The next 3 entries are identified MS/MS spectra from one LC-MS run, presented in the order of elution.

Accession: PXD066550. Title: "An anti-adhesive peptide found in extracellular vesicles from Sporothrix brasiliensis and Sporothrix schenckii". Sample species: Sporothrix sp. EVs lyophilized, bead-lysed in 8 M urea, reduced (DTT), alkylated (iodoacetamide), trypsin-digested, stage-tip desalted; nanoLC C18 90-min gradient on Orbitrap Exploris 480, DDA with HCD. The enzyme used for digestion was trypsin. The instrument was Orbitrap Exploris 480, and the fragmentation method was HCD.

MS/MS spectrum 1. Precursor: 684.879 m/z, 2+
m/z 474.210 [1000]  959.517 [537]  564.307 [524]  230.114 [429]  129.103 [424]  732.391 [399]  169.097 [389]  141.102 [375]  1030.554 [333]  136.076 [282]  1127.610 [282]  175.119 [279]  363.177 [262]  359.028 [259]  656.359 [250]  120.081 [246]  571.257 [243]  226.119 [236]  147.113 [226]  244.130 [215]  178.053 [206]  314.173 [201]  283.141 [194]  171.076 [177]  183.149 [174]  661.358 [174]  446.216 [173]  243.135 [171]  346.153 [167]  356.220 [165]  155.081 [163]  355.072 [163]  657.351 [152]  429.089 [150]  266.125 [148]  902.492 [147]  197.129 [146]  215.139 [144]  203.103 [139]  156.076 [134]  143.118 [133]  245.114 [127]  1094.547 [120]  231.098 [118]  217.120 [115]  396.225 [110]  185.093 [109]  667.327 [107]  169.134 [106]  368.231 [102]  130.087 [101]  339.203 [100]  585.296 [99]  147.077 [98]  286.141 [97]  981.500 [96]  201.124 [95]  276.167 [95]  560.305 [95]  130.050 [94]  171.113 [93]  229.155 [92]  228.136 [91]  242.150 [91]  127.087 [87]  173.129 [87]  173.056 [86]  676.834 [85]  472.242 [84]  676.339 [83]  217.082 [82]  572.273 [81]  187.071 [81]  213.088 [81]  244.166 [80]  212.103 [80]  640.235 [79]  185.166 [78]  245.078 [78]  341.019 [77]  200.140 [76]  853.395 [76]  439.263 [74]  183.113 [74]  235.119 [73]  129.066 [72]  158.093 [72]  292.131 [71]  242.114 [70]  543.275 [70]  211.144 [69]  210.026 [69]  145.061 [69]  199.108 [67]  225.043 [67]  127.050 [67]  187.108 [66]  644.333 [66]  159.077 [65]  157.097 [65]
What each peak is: {"147.113": "y1 +K", "560.305": "y6", "661.358": "y7 +T", "732.391": "y8 +A", "902.492": "y10 +GI", "959.517": "y11 +G", "1030.554": "y12 +A", "1127.610": "y13 +P", "564.307": "y13^2+", "129.066": "b2 +AG", "242.150": "b3 +I", "339.203": "b4 +P", "129.103": "y1-H2O", "130.087": "y1-NH3", "229.155": "y2-NH3", "543.275": "y6-NH3", "212.103": "internal-ATG-H2O", "226.119": "internal-PAG", "228.136": "internal-GGI", "230.114": "internal-ATG", "283.141": "internal-PAGG", "286.141": "internal-EGV", "396.225": "internal-PAGGI"}
Best hit: AGIPAGGIATGAEGVK
Conf.: 99%
Neutral mass: 1367.743 Da

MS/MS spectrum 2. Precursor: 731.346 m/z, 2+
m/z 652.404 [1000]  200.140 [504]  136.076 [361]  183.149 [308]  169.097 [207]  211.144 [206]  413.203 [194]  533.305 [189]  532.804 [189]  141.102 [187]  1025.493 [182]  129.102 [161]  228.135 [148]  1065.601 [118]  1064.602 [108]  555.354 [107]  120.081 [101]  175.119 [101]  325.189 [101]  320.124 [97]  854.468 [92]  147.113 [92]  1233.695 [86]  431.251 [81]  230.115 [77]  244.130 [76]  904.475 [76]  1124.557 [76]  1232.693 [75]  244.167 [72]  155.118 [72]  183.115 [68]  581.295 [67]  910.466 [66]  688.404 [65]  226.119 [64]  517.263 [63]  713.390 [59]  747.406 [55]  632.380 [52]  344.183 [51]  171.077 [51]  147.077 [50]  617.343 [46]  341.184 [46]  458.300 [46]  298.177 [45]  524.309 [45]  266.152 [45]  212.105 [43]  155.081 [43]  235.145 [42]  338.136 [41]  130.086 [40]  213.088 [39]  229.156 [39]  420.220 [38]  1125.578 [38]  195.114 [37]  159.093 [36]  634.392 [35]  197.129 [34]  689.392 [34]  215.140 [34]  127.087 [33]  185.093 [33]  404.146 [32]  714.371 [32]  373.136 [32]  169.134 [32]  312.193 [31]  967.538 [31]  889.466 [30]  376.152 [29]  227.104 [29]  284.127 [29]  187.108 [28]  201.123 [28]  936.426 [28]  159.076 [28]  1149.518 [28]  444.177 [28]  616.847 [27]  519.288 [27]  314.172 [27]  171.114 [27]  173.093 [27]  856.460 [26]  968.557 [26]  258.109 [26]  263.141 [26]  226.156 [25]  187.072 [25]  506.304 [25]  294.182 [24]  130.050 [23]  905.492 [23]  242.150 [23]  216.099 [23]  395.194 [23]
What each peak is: {"175.119": "y1 +R", "420.220": "y4 +TSG", "519.288": "y5 +V", "632.380": "y6 +L", "747.406": "y7 +D", "910.466": "y8 +Y", "1025.493": "y9 +D", "1124.557": "y10 +V", "338.136": "b3 +SSY", "320.124": "b3-H2O", "147.077": "a2", "136.076": "Imm-Y"}
Best hit: SSYVDYDLVTSGR
Conf.: 90%
Neutral mass: 1460.677 Da

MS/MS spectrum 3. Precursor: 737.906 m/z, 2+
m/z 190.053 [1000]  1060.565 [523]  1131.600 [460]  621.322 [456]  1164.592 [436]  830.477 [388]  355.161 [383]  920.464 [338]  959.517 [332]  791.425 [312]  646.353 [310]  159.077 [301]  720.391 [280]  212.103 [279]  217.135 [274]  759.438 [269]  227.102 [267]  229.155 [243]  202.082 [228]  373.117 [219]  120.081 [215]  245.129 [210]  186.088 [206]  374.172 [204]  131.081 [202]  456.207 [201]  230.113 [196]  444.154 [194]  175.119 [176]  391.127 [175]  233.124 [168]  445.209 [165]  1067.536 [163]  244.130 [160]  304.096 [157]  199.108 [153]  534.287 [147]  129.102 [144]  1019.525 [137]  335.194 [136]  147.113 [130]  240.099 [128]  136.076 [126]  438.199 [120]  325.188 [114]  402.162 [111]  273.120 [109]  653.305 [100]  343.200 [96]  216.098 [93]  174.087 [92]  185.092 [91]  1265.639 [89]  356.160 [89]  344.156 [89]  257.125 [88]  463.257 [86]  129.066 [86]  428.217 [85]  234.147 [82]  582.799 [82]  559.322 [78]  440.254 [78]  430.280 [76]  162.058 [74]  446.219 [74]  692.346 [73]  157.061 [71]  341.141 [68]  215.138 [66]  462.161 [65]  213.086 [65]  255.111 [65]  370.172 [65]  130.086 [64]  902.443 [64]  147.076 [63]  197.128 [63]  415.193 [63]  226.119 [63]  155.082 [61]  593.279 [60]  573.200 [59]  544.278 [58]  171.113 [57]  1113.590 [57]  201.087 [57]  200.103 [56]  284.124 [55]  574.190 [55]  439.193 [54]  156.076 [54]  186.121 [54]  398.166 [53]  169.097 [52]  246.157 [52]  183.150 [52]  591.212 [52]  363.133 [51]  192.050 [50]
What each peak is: {"147.113": "y1 +K", "593.279": "y5", "692.346": "y6 +V", "791.425": "y7 +V", "920.464": "y8 +E", "1019.525": "y9 +V", "215.138": "b2 +IT", "343.200": "b3 +Q", "129.102": "y1-H2O", "130.086": "y1-NH3", "902.443": "y8-H2O", "197.128": "b2-H2O", "325.188": "b3-H2O"}
Best hit: ITQIVEVVTESEK
Conf.: 90%
Neutral mass: 1473.797 Da